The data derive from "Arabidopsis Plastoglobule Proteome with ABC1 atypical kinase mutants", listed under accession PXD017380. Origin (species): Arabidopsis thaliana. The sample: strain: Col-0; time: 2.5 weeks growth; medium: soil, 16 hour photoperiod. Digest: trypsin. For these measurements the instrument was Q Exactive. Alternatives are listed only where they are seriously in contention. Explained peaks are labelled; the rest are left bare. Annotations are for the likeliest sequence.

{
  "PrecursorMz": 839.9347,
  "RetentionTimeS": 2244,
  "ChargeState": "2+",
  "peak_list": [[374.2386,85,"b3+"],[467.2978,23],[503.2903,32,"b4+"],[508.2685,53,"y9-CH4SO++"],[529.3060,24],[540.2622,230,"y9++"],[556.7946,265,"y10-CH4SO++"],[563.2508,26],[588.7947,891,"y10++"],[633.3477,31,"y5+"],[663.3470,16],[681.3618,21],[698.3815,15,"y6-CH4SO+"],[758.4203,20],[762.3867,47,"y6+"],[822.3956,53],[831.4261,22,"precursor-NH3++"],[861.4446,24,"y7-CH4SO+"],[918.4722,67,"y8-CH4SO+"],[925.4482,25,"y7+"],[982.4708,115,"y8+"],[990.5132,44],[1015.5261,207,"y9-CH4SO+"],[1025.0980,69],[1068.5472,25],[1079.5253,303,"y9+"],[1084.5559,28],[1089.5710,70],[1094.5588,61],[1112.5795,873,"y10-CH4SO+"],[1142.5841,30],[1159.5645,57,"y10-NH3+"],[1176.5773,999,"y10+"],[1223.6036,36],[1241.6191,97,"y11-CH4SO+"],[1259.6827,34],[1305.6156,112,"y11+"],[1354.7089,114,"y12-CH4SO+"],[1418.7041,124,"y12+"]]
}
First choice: FILEPPGYEM[Oxidation]TPIR
P(correct): 99%
Chemical formula: C78H119N17O22S; Theoretical neutral mass: 1677.8436 Da; Precursor error: +6.7 ppm; Intensity explained: 89%; Backbone bonds with an ion: 8 of 13; Order not fixed by the main ion series: F1-I2, M10-R14